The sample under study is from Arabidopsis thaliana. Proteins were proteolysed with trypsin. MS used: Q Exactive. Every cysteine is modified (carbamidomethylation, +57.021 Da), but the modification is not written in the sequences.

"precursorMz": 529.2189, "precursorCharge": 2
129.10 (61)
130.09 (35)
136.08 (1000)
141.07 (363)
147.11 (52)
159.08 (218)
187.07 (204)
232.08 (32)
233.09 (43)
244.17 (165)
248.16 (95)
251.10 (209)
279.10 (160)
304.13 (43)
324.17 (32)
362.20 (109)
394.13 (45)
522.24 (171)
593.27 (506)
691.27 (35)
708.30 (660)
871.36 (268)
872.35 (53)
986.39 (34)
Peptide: ADYDACNTK [very high]
Modifications: only the fixed ones
Elemental formula: C42H64N12O18S
Calculated mass: 1056.4182 Da
Precursor error: +4.7 ppm
Intensity explained: 85%
Bonds covered: 8 of 8
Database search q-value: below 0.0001
Measured neutral mass: 1056.423 Da
Peaks accounted for: y1-H2O = 129.10 | y1-NH3 = 130.09 | imm(Y) = 136.08 | y1 = 147.11 | a2 = 159.08 | b2 = 187.07 | internal AC = 232.08 | y2 = 248.16 | internal DY-CO = 251.10 | internal DY = 279.10 | y3 = 362.20 | internal DYD = 394.13 | y4 = 522.24 | y5 = 593.27 | y6-NH3 = 691.27 | y6 = 708.30 | y7 = 871.36 | y8 = 986.39